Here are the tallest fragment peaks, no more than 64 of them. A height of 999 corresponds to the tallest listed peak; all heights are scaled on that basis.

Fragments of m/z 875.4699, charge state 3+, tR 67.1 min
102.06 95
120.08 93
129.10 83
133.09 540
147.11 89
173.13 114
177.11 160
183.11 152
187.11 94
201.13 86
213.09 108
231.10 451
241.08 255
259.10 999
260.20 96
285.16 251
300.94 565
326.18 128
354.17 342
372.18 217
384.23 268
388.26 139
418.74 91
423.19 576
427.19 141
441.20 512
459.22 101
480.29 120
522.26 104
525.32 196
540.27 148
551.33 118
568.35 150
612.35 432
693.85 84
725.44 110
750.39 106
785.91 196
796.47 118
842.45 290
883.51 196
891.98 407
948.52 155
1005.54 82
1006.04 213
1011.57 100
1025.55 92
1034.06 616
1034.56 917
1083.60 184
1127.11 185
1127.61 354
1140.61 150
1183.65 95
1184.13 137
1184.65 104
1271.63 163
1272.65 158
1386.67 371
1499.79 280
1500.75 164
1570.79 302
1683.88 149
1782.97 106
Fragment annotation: 102.06 -> a(1)+; 129.10 -> y(1)-H2O+; 147.11 -> y(1)+; 173.13 -> internal LS-CO; 183.11 -> internal LS-H2O; 187.11 -> internal SV; 201.13 -> internal LS; 231.10 -> a(2)+; 241.08 -> b(2)-H2O+; 259.10 -> b(2)+; 260.20 -> y(2)+; 285.16 -> internal GNI; 354.17 -> b(3)-H2O+; 372.18 -> b(3)+; 384.23 -> internal VGNI; 388.26 -> y(3)+; 441.20 -> b(4)-H2O+; 459.22 -> b(4)+; 525.32 -> y(4)+; 540.27 -> b(5)-H2O+; 612.35 -> y(5)+; 693.85 -> y(12)++; 725.44 -> y(6)+; 750.39 -> y(13)++; 785.91 -> y(14)++; 796.47 -> y(7)+; 842.45 -> y(15)++; 883.51 -> y(8)+; 891.98 -> y(16)++; 948.52 -> y(17)++; 1005.54 -> y(18)++; 1011.57 -> y(9)+; 1025.55 -> y(19)-NH3++; 1034.06 -> y(19)++; 1034.56 -> y(19)++ iso1; 1083.60 -> y(20)++; 1127.11 -> y(21)++; 1127.61 -> y(21)++ iso1; 1140.61 -> y(10)+; 1183.65 -> y(22)++; 1386.67 -> y(12)+; 1499.79 -> y(13)+; 1570.79 -> y(14)+; 1683.88 -> y(15)+; 1782.97 -> y(16)+
Putative IDs:
#1 EELSVGNIVLALDMEQSAISHQLK 0.99
Intensity explained: 74%
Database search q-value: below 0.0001
Protein: Winged helix-turn-helix transcriptional regulator (KIJ07_04680, A0ABS7V3Q8)
Protein positions: 39-62
Organism: Leuconostoc gelidum
Order not fixed by the main ion series: D13-M14

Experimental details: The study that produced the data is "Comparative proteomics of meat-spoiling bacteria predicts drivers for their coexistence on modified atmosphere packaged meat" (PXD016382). Sample conditions: material: bacterial cells; medium: meat simulation medium; time: exponential growth phase. Protease: trypsin. Fragment spectra were generated by HCD and measured on Q Exactive HF-X.